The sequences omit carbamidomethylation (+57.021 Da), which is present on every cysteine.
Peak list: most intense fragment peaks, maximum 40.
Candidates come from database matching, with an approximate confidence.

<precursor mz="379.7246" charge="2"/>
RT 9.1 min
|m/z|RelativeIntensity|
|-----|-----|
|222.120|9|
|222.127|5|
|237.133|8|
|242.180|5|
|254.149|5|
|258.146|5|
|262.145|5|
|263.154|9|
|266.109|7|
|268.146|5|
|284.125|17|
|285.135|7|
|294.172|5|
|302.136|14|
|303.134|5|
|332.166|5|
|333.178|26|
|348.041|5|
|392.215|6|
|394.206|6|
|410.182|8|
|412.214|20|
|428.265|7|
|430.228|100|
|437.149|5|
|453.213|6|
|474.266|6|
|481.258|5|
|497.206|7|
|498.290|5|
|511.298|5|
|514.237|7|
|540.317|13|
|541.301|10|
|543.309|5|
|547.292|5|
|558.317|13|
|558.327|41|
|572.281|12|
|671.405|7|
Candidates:
* SLKPGEK: 0.98
Modifications: none
Molecular formula: C33H59N9O11
Share of listed intensity explained: 54%
Cleavages seen: 4 of 6
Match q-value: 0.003
Peptide ends: one end was not made by the enzyme
Order not fixed by the main ion series: G5-K7
Fragment matches: y2-H2O+ at 258.146 | PGE internal at 284.125 | y3+ at 333.178 | y4-H2O+ at 412.214 | y4+ at 430.228 | y5-H2O+ at 540.317 | y5-NH3+ at 541.301 | y5+ at 558.327 | y6+ at 671.405

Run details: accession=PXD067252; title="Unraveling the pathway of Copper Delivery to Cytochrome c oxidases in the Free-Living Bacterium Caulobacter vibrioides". Organism(s): Caulobacter vibrioides NA1000. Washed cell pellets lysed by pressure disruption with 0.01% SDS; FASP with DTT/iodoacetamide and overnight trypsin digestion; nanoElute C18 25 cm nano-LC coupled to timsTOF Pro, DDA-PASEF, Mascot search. Sample conditions: strain: NA1000; material: whole cells. Proteins were digested with trypsin. Measured on timsTOF Pro.